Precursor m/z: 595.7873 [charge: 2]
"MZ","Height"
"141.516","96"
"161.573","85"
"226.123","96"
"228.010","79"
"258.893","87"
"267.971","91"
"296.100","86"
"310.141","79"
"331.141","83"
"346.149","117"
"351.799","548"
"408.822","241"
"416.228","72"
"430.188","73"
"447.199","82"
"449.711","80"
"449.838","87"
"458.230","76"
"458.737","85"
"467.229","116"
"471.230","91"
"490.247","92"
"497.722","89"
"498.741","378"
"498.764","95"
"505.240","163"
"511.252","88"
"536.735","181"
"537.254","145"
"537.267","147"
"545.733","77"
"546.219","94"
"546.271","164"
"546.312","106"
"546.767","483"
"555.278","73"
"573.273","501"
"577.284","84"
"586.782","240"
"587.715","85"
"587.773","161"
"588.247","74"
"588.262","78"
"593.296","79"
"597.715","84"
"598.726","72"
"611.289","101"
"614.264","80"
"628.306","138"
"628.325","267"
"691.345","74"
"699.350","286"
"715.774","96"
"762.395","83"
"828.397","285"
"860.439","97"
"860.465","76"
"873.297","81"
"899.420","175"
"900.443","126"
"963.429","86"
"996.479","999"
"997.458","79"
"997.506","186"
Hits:
#1 (cam)-HPAEAPNNGAR	0.85
#2 H(cam)PAEAPNNGAR	0.05
Modified residues: carbamidomethylation on the N-terminus | Theoretical neutral mass: 1189.5588 Da | Explained intensity: 28% | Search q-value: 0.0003 | Source protein: Insulin receptor substrate 4 (IRS4, O14654) | Protein's organism: Homo sapiens | Neutral mass: 1189.560 Da | Order taken from the database: P6-R11
Annotation (first sequence):
- 628.325: y6
- 699.350: y7
- 828.397: y8
- 899.420: y9
- 996.479: y10
- 498.741: y10^2
- 611.289: y6-NH3
- 586.782: parent-H2O^2

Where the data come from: The sample analysed here came from Homo sapiens. The protease here was trypsin.